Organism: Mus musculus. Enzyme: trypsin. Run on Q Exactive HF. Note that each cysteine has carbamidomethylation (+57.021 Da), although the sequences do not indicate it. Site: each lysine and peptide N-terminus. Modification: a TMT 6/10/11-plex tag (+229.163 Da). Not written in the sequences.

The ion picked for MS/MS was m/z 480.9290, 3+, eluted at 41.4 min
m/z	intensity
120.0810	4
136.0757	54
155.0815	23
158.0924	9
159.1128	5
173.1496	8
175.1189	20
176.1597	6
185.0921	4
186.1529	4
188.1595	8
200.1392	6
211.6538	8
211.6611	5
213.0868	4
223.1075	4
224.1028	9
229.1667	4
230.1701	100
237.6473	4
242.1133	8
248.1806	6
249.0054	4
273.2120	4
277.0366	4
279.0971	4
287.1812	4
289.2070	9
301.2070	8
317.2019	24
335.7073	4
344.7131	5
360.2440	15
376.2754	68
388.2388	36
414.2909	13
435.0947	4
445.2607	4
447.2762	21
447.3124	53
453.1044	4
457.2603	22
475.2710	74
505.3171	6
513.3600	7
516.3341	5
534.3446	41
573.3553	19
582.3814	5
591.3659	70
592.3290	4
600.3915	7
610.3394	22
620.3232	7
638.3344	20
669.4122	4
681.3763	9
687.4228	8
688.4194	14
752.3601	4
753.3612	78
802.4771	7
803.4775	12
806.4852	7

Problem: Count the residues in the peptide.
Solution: 10 amino acid residues.

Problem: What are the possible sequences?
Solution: SASYDPGSAK (prob. 99%)

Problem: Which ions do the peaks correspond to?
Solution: 136.0757 imm(Y), 155.0815 int PG, 185.0921 int DP-CO, 213.0868 int DP, 224.1028 int PGS-H2O, 230.1701 tag ion, 242.1133 int PGS, 279.0971 int YD, 287.1812 y4-H2O++, 289.2070 a1+, 317.2019 b1+, 335.7073 y5-H2O++, 344.7131 y5++, 360.2440 a2+, 376.2754 y1+, 388.2388 b2+, 447.2762 a3+, 447.3124 y2+, 457.2603 b3-H2O+, 475.2710 b3+, 516.3341 y3-H2O+, 534.3446 y3+, 573.3553 y4-H2O+, 591.3659 y4+, 610.3394 a4+, 620.3232 b4-H2O+, 638.3344 b4+, 688.4194 y5+, 753.3612 b5+

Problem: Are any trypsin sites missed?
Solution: The peptide contains none.

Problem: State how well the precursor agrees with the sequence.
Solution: Calc. m/z 480.9293, error -0.7 ppm.

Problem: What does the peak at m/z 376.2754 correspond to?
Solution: The m/z 376.2754 peak is y1+, meaning the last residue (K), charge 1+.

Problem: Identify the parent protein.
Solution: Carbonic anhydrase 3 (Ca3, P16015), residues 48 to 57.